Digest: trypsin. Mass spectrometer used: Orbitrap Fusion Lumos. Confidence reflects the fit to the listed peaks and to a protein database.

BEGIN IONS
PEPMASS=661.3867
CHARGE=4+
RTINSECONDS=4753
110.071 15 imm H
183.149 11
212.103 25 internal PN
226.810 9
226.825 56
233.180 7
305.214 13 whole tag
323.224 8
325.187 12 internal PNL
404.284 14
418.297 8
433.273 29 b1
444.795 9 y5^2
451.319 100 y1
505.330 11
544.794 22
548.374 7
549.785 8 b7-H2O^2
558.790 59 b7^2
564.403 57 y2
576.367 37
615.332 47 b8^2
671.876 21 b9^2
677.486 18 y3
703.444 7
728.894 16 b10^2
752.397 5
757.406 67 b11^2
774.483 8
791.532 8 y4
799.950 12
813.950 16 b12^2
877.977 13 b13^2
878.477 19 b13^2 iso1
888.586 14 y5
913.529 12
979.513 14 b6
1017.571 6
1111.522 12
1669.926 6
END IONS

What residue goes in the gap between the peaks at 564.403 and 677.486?
Observed 113.083, residue mass 113.084, matched to leucine or isoleucine (L/I).

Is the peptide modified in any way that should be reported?
Yes. On the peptide: a TMTpro tag on the N-terminus and a TMTpro tag on K18.

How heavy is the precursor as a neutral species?
Computed: 2641.518 Da. Method: (m/z − 1.00728) × 4.

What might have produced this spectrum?
[TMTpro]-QPFSNTHLINGIQPNLLK[TMTpro] - very strong, 99%

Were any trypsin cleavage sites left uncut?
It has none.